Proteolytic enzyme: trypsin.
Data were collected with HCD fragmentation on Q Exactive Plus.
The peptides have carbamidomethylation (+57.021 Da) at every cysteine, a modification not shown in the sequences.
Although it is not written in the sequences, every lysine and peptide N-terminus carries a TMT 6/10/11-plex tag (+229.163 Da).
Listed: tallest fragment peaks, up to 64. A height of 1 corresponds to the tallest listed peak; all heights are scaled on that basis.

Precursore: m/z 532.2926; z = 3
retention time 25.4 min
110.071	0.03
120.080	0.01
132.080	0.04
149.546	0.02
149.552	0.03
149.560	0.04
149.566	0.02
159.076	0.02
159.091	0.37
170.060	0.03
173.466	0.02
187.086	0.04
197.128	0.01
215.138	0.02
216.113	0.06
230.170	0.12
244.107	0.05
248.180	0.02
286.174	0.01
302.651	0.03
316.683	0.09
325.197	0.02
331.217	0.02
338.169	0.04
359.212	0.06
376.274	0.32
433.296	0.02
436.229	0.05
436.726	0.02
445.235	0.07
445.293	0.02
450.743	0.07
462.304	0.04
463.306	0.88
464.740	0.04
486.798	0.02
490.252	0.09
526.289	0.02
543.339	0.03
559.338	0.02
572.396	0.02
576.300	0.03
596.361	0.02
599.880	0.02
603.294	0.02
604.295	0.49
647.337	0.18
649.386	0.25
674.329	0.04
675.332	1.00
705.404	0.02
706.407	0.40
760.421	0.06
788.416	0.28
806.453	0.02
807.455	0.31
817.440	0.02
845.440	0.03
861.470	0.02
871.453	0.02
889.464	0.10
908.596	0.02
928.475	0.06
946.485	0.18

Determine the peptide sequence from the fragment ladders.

The precursor at m/z 532.2926, charge 3+, has a neutral mass of 1593.856 Da.

y series from the C-terminal end, starting value H2O + H+ (19.018):
y1 376.274: +357.256 = K(+229.16)
y2 463.306: +87.032 = S
y3 649.386: +186.080 = W
y4 706.407: +57.021 = G
y5 807.455: +101.048 = T
Gap between the last y ion and the whole peptide (MH+): 787.41 = an unassigned stretch

b series, N-terminal end first, starting from the mass of a proton (1.007):
b1 359.212: +358.205 = E with the terminal +229.16
b2 490.252: +131.040 = M
b3 604.295: +114.043 = N
b4 675.332: +71.037 = A
b5 788.416: +113.084 = L/I
b6 889.464: +101.048 = T
b7 946.485: +57.021 = G
Mass difference, last b ion to MH+ minus H2O: 630.37 = an unassigned stretch

Match = EMNALTGWSK, mass (calc.) = 1593.859 Da. The masses do not tell L from I, so that choice is not read from the ladders.

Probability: 99%
Peaks accounted for: [(159.076, "internal TG"), (159.091, "immonium W"), (197.128, "internal LT-H2O"), (215.138, "internal LT"), (216.113, "internal GW-CO"), (230.170, "cleaved tag"), (244.107, "internal GW"), (286.174, "internal ALT"), (316.683, "y3-NH3(2+)"), (325.197, "y3(2+)"), (331.217, "a1"), (359.212, "b1"), (376.274, "y1"), (445.293, "y2-H2O"), (463.306, "y2"), (490.252, "b2"), (526.289, "precursor-H2O(3+)"), (576.300, "a3"), (604.295, "b3"), (647.337, "a4"), (649.386, "y3"), (675.332, "b4"), (706.407, "y4"), (760.421, "a5"), (788.416, "b5"), (807.455, "y5"), (861.470, "a6"), (871.453, "b6-H2O"), (889.464, "b6"), (928.475, "b7-H2O"), (946.485, "b7")]